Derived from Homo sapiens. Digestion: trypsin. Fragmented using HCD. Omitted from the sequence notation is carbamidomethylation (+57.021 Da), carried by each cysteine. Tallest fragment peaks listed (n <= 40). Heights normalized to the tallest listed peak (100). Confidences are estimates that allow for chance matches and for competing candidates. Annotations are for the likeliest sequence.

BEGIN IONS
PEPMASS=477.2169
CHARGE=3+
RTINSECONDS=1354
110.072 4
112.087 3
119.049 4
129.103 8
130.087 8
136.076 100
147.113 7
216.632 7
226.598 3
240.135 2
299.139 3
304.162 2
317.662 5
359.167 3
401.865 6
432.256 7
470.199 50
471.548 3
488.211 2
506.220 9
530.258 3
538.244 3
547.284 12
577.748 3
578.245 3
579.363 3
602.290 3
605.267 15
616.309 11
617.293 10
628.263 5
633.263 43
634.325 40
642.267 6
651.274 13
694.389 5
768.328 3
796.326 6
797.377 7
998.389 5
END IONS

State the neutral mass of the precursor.
The expression (m/z − 1.00728) × 3 evaluates to 1428.629 Da.

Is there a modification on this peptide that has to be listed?
The answer is yes: cyclisation to pyroglutamate on the N-terminus.

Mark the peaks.
- imm Y, 136.076
- b4, 470.199
- b5, 633.263
- a5, 605.267
- y4, 547.284
- y5-H2O, 616.309
- y5-NH3, 617.293
- y1-H2O, 129.103
- y1-NH3, 130.087
- y1, 147.113
- y3²⁺, 216.632
- y3, 432.256
- y6, 797.377
- y9³⁺, 401.865
- b6, 796.326
- b10²⁺, 642.267
- b8, 998.389
- y5²⁺, 317.662
- b9²⁺ isotope, 578.245
- y4-NH3, 530.258
- b9²⁺, 577.748
- int DSR, 359.167
- b4-H2O²⁺, 226.598
- a6, 768.328
- y9²⁺, 602.290
- imm R-NH3, 112.087
- int SDRE, 488.211

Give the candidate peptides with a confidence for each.
[-17.0265]-QDSRYYSDREK (0.99)